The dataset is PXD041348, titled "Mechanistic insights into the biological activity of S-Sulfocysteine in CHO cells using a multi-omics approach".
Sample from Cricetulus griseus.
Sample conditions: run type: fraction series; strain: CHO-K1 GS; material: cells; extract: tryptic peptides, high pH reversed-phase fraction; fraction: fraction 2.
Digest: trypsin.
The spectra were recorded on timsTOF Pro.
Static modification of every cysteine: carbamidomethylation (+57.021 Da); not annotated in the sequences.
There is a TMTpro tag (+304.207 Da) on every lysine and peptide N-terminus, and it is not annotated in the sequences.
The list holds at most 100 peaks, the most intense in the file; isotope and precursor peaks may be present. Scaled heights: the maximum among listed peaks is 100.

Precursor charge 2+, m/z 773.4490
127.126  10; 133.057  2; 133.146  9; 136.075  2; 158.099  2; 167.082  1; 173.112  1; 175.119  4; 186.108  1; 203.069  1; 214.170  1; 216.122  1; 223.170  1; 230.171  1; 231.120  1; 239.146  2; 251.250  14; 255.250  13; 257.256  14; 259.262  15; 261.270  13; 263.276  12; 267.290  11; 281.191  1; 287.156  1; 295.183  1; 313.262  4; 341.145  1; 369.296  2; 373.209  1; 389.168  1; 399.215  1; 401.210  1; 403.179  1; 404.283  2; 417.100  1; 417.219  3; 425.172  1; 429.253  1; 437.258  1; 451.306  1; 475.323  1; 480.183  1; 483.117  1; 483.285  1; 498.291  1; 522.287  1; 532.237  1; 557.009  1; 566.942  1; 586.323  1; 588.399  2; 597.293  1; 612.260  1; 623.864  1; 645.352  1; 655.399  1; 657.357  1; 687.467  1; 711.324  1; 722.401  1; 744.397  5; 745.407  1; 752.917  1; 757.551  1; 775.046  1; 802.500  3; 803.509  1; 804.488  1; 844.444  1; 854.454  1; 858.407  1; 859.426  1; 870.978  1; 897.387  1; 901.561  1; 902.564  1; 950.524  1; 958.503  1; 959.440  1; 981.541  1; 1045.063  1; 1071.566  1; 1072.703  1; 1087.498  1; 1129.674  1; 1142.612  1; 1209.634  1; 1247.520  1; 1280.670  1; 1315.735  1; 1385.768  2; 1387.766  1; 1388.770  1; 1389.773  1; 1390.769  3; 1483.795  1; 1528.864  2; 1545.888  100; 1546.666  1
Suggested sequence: VAIVDVIDQNR (fairly high, 90%)
PTMs: only the fixed ones | Monoisotopic mass: 1544.8847 Da | Error: -0.8 ppm | Matched intensity: 51% | Backbone bonds with an ion: 8 of 10 | Protein: Large ribosomal subunit protein eL14 (Rpl14, A0A8C2L675)
Marked peaks: 1545.888 prec; 127.126 reporter ion; 133.146 reporter ion; 744.397 y6; 175.119 y1; 802.500 b5; 417.219 y3; 404.283 b1; 588.399 b3; 859.426 y7; 1142.612 y10; 687.467 b4; 958.503 y8; 475.323 b2; 901.561 b6; 1129.674 b8; 1071.566 y9; 803.509 b5 isotope; 902.564 b6 isotope; 745.407 y6 isotope